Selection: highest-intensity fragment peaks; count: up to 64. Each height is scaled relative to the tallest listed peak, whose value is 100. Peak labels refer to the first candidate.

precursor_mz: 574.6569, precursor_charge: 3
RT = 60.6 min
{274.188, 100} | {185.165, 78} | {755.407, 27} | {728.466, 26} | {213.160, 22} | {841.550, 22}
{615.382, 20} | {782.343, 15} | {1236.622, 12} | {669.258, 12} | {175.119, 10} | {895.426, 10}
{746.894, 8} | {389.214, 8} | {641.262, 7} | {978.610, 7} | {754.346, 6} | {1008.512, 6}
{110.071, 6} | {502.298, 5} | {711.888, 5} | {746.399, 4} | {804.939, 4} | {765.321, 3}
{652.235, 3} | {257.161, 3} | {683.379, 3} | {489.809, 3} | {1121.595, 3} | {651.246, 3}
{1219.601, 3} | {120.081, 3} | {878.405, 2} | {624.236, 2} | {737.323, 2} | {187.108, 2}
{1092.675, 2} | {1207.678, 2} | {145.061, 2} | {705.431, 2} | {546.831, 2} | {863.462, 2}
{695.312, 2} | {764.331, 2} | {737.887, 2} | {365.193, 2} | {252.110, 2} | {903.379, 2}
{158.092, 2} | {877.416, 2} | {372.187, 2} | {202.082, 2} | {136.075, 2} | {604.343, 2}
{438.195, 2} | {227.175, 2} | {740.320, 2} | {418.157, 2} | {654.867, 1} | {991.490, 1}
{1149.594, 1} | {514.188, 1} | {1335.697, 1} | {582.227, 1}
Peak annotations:
110.071,immonium H
145.061,SG internal
158.092,y1-NH3
175.119,y1
185.165,a2
187.108,VS internal
202.082,SGG internal
213.160,b2
227.175,LL internal
252.110,NH internal
257.161,y2-NH3
274.188,y2
365.193,NHL internal
372.187,y3-NH3
389.214,y3
489.809,y8^2
502.298,y4
546.831,y9^2
604.343,y10^2
615.382,y5
654.867,y11^2
683.379,y12^2
711.888,y13^2
728.466,y6
746.399,y14-H2O^2
746.894,y14-NH3^2
755.407,y14^2
804.939,y15^2
841.550,y7
978.610,y8
1207.678,y10
Peptide: LVSGGTDNHLLLLDVR
Conf.: 0.50
Other candidates: LVSGGTDNHLILIDVR - 0.50
Leucine and isoleucine cannot be told apart here.

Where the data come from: Digestion protease: trypsin. MS instrument: Orbitrap Exploris 480 | fragmentation: HCD.